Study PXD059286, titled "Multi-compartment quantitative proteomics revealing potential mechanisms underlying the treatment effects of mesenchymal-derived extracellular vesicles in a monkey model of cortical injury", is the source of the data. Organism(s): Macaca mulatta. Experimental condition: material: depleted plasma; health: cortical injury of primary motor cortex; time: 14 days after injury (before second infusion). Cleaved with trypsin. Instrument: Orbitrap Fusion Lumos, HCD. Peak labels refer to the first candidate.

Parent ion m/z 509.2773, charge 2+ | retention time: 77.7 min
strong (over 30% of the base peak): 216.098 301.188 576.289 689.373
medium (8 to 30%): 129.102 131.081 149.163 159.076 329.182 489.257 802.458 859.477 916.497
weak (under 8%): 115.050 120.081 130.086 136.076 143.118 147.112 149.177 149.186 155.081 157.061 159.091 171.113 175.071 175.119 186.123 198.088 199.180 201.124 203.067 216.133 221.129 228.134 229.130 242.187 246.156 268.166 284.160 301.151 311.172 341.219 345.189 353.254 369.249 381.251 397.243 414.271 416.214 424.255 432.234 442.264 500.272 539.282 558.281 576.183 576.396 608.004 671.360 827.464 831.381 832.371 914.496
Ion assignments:
175.119 y1+
246.156 y2+
432.234 y3+
489.257 y4+
576.289 y5+
689.373 y6+
345.189 y6++
802.458 y7+
859.477 y8+
916.497 y9+
159.076 b2+
216.098 b3+
329.182 b4+
442.264 b5+
229.130 y2-NH3+
558.281 y5-H2O+
671.360 y6-H2O+
198.088 b3-H2O+
311.172 b4-H2O+
424.255 b5-H2O+
131.081 a2+
301.188 a4+
414.271 a5+
500.272 precursor-H2O++
115.050 internal-GG
143.118 internal-GL-CO
171.113 internal-GL
201.124 internal-LS
228.134 internal-GGL
341.219 internal-GGLL
159.091 imm. W
Peptide: TGGLLSGWAR, very strong, 99%
Mods: none | Formula: C45H72N14O13 | Bonds covered: 9 of 9 | Order taken from the database: none